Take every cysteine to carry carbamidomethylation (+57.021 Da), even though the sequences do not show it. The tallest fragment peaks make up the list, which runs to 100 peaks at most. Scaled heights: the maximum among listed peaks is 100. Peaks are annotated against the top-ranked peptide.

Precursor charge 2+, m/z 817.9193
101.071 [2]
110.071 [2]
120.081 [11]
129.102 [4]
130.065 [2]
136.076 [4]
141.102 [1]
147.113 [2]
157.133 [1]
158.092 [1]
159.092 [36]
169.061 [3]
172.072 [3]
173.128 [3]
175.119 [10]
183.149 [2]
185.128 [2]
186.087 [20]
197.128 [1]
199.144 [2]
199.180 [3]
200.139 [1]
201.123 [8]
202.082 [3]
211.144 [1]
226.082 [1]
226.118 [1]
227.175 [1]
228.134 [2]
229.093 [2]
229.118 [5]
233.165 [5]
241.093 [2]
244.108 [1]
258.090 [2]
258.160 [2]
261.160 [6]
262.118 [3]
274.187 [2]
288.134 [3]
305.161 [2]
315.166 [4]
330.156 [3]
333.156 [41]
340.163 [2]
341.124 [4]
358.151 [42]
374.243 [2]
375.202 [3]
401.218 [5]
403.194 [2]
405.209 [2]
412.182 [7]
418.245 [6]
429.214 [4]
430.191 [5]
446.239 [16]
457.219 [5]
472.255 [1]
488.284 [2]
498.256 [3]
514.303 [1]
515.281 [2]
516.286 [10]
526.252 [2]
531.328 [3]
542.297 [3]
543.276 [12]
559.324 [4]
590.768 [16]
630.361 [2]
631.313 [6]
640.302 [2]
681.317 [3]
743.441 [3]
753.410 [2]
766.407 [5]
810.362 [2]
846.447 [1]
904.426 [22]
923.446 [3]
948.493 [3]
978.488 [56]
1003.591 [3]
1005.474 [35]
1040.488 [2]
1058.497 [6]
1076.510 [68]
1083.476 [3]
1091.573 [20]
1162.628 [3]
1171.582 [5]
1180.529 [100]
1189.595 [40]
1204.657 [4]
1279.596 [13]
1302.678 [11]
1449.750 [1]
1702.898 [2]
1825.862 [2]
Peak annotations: 175.119 y1 | 274.187 y2 | 516.286 y4 | 631.313 y5 | 904.426 y7 | 1005.474 y8 | 1076.510 y9 | 1189.595 y10 | 1302.678 y11 | 1449.750 y12 | 186.087 b2 | 333.156 b3 | 446.239 b4 | 559.324 b5 | 630.361 b6 | 1058.497 y9-H2O | 1171.582 y10-H2O | 169.061 b2-NH3 | 429.214 b4-NH3 | 542.297 b5-NH3 | 158.092 a2 | 305.161 a3 | 418.245 a4 | 531.328 a5 | 157.133 internal IA-CO | 185.128 internal IA | 199.180 internal LI-CO | 200.139 internal QV-CO | 227.175 internal LI | 228.134 internal QV | 233.165 internal FL-CO | 261.160 internal FL | 262.118 internal NF | 374.243 internal FLI | 375.202 internal NFL | 488.284 internal NFLI | 101.071 imm(Q) | 120.081 imm(F) | 159.092 imm(W)
Putative peptide: ANFLIATSWDNQVR - 99%
PTMs: none | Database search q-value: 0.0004 | Neutral mass: 1633.824 Da

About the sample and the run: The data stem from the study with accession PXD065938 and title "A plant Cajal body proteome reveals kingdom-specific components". Species sampled: Nicotiana benthamiana. Sample details: material: leaf nuclear fractions and isolated Cajal bodies; extract: fluorescence-activated sorted nuclei and particles, crosslink reversed; method: label-free, Orbitrap Exploris 480, top20 HCD; pooled peak list. Digested with trypsin. Fragments with a clear isotope pattern were recalculated as singly charged ions.